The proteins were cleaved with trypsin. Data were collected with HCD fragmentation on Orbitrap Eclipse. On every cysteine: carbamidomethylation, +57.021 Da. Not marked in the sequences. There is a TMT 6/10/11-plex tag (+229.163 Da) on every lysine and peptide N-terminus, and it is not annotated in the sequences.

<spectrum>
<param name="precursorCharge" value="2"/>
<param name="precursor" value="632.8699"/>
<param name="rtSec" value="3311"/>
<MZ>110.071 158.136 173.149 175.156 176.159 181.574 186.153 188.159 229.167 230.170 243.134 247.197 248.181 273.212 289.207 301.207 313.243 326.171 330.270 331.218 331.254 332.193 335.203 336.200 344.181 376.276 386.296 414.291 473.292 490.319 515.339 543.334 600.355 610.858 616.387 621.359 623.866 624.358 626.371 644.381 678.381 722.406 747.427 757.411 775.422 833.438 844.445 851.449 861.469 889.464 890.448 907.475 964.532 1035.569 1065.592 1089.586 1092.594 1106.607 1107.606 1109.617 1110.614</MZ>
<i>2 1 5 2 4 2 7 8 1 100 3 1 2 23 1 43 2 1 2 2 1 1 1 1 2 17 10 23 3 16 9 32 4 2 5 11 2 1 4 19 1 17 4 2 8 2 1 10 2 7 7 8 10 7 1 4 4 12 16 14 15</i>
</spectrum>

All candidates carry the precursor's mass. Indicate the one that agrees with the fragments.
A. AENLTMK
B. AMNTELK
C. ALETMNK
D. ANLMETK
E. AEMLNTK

Option: C; peptide: ALETMNK. Matches among the b and y ions: 4 for A, 4 for B, 12 for C, 4 for D and 4 for E.

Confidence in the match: 0.99
Peak labels: cleaved tag 230.170, b1 301.207, b3 543.334, a1 273.212, b2 414.291, b4 644.381, y1 376.276, y4 722.406, y2 490.319, y3 621.359, y5 851.449, a2 386.296, y6 964.532, a3 515.339, b5 775.422, b6 889.464, a4 616.387, b4-H2O 626.371, a5 747.427, y2-NH3 473.292, int LE 243.134, y5-H2O 833.438, b5-H2O 757.411, a6 861.469, precursor-H2O++ 623.866, int LET 344.181, precursor-NH3++ 624.358, int LET-H2O 326.171